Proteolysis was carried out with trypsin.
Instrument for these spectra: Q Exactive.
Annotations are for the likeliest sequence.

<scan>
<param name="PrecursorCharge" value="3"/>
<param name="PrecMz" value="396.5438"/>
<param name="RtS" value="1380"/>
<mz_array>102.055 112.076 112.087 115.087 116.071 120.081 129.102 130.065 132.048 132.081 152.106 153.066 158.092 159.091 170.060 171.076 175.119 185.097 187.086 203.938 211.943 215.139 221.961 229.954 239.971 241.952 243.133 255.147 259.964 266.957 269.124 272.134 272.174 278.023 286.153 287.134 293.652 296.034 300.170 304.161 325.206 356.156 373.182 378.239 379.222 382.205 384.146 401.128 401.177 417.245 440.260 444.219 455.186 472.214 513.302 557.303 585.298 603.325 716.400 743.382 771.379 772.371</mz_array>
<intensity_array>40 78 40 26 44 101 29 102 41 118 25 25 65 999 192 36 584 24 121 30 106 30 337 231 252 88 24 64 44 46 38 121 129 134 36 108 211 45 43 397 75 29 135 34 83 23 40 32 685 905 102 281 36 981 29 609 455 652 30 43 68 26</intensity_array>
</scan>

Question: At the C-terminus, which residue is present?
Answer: Arginine, i.e. R.

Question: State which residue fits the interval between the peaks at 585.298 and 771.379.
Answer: Gap of 186.081 observed, consistent with residue mass 186.079 for tryptophan (W).

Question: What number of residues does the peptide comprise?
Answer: Residue count: 9.

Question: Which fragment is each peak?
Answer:
- 102.055: immonium E
- 112.087: immonium R-17
- 158.092: y1-17
- 159.091: immonium W
- 175.119: y1
- 215.139: IE-28 internal
- 243.133: IE internal
- 272.134: b2
- 272.174: LW-28 internal
- 286.153: y2-18
- 287.134: y2-17
- 293.652: y4-17^2+
- 300.170: LW internal
- 304.161: y2
- 373.182: a3
- 401.177: b3
- 417.245: y3
- 444.219: a4
- 455.186: b4-17
- 472.214: b4
- 557.303: a5
- 585.298: b5
- 603.325: y4
- 743.382: a6
- 771.379: b6

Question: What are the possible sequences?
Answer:
- RDEALWIER	99%